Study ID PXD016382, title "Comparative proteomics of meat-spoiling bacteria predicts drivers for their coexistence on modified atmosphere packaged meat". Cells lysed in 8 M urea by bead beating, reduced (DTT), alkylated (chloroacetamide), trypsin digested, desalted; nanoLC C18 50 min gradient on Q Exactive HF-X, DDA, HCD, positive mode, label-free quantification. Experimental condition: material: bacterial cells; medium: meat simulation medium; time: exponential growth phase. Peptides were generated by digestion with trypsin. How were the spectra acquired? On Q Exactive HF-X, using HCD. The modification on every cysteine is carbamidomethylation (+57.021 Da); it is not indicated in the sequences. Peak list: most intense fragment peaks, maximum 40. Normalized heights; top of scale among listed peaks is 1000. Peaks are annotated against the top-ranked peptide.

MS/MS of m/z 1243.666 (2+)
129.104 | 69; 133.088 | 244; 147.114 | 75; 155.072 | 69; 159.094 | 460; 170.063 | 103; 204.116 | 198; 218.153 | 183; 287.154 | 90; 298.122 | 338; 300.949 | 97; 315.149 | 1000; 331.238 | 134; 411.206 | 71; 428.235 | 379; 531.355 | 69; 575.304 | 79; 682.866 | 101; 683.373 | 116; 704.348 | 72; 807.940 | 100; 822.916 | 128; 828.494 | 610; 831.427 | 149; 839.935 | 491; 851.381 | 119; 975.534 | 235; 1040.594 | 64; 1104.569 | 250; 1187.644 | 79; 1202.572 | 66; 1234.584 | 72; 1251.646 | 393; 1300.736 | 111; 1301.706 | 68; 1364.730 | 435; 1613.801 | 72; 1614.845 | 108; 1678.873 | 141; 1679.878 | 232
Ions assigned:
147.114 → y(1) +K
1613.801 → y(16)
129.104 → y(1)-H2O
Peptide call: FGTILIDLGGGQSTAAVMHDNQLK (prob. 60%)
Neutral mass: 2485.317 Da